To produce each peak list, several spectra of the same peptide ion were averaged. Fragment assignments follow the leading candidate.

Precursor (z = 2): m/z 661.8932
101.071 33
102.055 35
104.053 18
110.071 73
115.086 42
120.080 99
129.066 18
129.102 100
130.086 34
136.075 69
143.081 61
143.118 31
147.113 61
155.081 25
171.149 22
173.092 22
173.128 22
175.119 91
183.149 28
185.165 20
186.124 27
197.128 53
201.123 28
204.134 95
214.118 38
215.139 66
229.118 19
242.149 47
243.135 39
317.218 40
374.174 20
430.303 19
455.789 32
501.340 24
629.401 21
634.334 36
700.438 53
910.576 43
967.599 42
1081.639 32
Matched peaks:
129.102,y1-H2O
204.134,y2
143.081,b2
147.113,y1
700.438,y7
242.149,b3
910.576,y9
115.086,a2
967.599,y10
317.218,y3
130.086,y1-NH3
101.071,imm(Q)
455.789,y9²⁺
1081.639,y11
186.124,y2-H2O
501.340,y5
629.401,y6
430.303,y4
Potential peptides:
  AAVNGPIAQALIGK: 0.99
Elemental formula: C59H103N17O17
Theoretical neutral mass: 1321.7718 Da
Bonds covered: 11 of 13
From protein: Enolase (eno, P0A6P9)
Taxon: Escherichia coli

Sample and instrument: This sample is of Escherichia coli origin. The fragmentation method was HCD.